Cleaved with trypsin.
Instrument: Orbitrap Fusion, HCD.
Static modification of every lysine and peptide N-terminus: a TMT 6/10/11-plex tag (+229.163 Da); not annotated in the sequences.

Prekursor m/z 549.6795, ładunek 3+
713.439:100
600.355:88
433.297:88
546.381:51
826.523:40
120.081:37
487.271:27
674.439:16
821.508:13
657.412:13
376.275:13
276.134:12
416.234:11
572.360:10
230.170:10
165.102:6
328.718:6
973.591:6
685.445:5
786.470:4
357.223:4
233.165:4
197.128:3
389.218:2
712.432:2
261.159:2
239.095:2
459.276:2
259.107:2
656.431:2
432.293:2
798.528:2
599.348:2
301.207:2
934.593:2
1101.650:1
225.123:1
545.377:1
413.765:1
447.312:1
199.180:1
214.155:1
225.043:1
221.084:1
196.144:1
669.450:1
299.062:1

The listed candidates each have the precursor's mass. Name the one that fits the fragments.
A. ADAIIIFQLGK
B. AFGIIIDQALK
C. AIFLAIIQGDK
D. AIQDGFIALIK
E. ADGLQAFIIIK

A, namely ADAIIIFQLGK.

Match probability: 99%
Labelled peaks:
| m/z | ion |
|---|---|
| 120.081 | F immonium |
| 230.170 | cleaved tag |
| 233.165 | internal-IF-CO |
| 261.159 | internal-IF |
| 276.134 | internal-FQ |
| 301.207 | b1 |
| 376.275 | y1 |
| 389.218 | internal-IFQ |
| 416.234 | b2 |
| 433.297 | y2 |
| 459.276 | a3 |
| 487.271 | b3 |
| 546.381 | y3 |
| 572.360 | a4 |
| 600.355 | b4 |
| 656.431 | y4-H2O |
| 657.412 | y4-NH3 |
| 674.439 | y4 |
| 685.445 | a5 |
| 713.439 | b5 |
| 798.528 | a6 |
| 821.508 | y5 |
| 826.523 | b6 |
| 934.593 | y6 |
| 973.591 | b7 |
| 1101.650 | b8 |